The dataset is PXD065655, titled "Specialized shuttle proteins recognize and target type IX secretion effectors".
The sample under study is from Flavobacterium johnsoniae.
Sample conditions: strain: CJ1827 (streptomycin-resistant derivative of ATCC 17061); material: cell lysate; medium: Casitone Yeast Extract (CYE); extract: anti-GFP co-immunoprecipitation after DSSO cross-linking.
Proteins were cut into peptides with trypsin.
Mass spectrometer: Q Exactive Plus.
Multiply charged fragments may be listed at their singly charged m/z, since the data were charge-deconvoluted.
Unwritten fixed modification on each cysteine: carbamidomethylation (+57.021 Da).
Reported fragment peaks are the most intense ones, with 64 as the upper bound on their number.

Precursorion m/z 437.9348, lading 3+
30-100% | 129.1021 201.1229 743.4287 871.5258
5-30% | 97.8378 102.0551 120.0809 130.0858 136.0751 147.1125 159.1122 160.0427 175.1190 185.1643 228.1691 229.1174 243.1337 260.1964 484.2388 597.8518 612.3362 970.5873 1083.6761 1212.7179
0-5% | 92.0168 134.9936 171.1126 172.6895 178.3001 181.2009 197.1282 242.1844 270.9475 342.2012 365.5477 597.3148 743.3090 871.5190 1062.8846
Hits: {"VELVKPSGLELK": "99%"}
Mods: none
Monoisotopic mass: 1310.7810 Da
Error: +1.2 ppm
Explained intensity: 80%
Bonds covered: 7 of 11
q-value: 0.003
Source protein: Small ribosomal subunit protein uS5 (rpsE, A0A1J7BX65)
Protein's organism: Flavobacterium johnsoniae
Neutral mass: 1310.783 Da
Cleavage: one end was not made by the enzyme
Stretches of unproven order: P6-E10
Interpreted peaks: 743.43 [y7] | 129.10 [y1-18] | 201.12 [a2] | 871.53 [y8] | 1212.72 [y11] | 229.12 [b2] | 260.20 [y2] | 147.11 [y1] | 1083.68 [y10] | 102.06 [Imm-E] | 484.24 [internal PSGLE] | 243.13 [internal EL] | 130.09 [y1-17] | 228.17 [internal VK] | 597.85 [y11-18^2] | 970.59 [y9] | 171.11 [internal GL] | 242.18 [y2-18] | 342.20 [b3]